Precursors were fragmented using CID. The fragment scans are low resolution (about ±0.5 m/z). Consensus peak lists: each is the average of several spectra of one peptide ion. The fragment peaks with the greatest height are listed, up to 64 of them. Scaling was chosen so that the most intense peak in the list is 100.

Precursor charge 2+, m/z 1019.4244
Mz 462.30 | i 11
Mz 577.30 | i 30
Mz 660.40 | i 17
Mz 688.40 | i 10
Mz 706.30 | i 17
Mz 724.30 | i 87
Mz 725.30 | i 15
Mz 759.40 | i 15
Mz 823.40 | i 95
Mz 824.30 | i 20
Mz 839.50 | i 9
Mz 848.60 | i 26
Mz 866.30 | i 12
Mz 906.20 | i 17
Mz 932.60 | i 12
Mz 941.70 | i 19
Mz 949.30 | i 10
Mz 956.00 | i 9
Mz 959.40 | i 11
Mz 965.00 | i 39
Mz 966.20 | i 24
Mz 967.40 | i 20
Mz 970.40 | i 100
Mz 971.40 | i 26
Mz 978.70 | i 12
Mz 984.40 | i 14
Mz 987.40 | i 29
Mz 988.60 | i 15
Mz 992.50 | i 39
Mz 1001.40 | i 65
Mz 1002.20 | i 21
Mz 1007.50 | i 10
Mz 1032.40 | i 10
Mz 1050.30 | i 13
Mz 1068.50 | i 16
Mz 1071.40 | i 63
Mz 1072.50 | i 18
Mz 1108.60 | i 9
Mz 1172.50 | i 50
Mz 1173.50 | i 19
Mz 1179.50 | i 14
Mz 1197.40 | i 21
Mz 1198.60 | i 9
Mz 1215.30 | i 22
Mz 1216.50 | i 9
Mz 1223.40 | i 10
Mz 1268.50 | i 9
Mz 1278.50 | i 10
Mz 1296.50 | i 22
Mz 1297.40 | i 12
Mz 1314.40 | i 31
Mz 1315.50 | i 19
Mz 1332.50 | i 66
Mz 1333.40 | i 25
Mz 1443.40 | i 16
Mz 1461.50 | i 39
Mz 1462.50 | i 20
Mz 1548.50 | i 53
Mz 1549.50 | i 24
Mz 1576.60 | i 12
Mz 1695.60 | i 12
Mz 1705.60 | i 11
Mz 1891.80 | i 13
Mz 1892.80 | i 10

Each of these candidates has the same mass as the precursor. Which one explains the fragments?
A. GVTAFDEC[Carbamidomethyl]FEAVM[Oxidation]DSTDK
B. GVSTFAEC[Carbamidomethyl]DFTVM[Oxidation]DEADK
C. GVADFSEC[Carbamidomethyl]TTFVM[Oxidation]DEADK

C
b and y ions matched to peaks: 3 for A, 13 for B and 23 for C.

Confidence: 0.99
Matched peaks: 462.30 [y(4)] | 577.30 [y(5) or b(6)] | 688.40 [b(7)-H2O] | 706.30 [b(7)] | 724.30 [y(6)] | 725.30 [y(6) iso1] | 823.40 [y(7)] | 824.30 [y(7) iso1] | 848.60 [y(14)^2+] | 866.30 [b(8)] | 949.30 [b(9)-H2O] | 970.40 [y(8)] | 971.40 [y(8) iso1] | 1050.30 [b(10)-H2O] | 1068.50 [b(10)] | 1071.40 [y(9)] | 1072.50 [y(9) iso1] | 1172.50 [y(10)] | 1173.50 [y(10) iso1] | 1197.40 [b(11)-H2O] | 1198.60 [b(11)-H2O iso1] | 1215.30 [b(11)] | 1216.50 [b(11) iso1] | 1296.50 [b(12)-H2O] | 1297.40 [b(12)-H2O iso1] | 1314.40 [b(12)] | 1315.50 [b(12) iso1] | 1332.50 [y(11)] | 1333.40 [y(11) iso1] | 1461.50 [y(12)] | 1462.50 [y(12) iso1] | 1548.50 [y(13)] | 1549.50 [y(13) iso1] | 1576.60 [b(14)] | 1695.60 [y(14)] | 1705.60 [b(15)] | 1891.80 [b(17)] | 1892.80 [b(17) iso1]